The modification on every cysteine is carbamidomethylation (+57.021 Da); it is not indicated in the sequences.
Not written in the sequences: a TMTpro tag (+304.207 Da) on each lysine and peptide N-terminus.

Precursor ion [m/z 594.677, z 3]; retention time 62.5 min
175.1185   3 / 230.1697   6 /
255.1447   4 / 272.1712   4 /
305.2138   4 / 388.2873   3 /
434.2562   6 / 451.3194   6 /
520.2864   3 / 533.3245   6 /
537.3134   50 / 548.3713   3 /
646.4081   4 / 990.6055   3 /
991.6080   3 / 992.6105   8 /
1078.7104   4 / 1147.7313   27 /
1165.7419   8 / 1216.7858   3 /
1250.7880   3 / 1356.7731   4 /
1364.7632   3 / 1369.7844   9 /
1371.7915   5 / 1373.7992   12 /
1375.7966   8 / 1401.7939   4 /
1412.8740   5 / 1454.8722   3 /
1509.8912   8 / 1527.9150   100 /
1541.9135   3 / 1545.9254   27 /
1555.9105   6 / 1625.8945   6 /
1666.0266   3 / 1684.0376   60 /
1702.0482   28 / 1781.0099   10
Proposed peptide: EVIKS[Phospho]PPAPR
Certainty: 99%
Mods: phosphorylation on S5
Calculated monoisotopic mass: 1781.0098 Da
Explained intensity: 27%
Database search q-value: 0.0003
Protein: SAM and SH3 domain-containing protein 1 (Sash1, P59808)
Residues whose order the peaks leave open: P6-A8
Ions assigned:
175.1185   3 <y1> / 230.1697   6 <?> /
255.1447   4 <y2-17> / 272.1712   4 <y2> /
305.2138   4 <intact tag> / 388.2873   3 <?> /
434.2562   6 <b1> / 451.3194   6 <?> /
520.2864   3 <y5-17> / 533.3245   6 <b2> /
537.3134   50 <y5> / 548.3713   3 <?> /
646.4081   4 <b3> / 990.6055   3 <?> /
991.6080   3 <?> / 992.6105   8 <?> /
1078.7104   4 <b4> / 1147.7313   27 <b5-98> /
1165.7419   8 <?> / 1216.7858   3 <?> /
1250.7880   3 <y9-98> / 1356.7731   4 <?> /
1364.7632   3 <?> / 1369.7844   9 <?> /
1371.7915   5 <?> / 1373.7992   12 <?> /
1375.7966   8 <?> / 1401.7939   4 <?> /
1412.8740   5 <b8-98> / 1454.8722   3 <?> /
1509.8912   8 <?> / 1527.9150   100 <?> /
1541.9135   3 <?> / 1545.9254   27 <?> /
1555.9105   6 <?> / 1625.8945   6 <?> /
1666.0266   3 <?> / 1684.0376   60 <?> /
1702.0482   28 <?> / 1781.0099   10 <?>

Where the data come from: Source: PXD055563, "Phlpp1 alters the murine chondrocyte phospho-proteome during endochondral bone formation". The origin of the sample is Mus musculus. enzyme=trypsin. Tandem mass spectra were obtained on Orbitrap Fusion Lumos.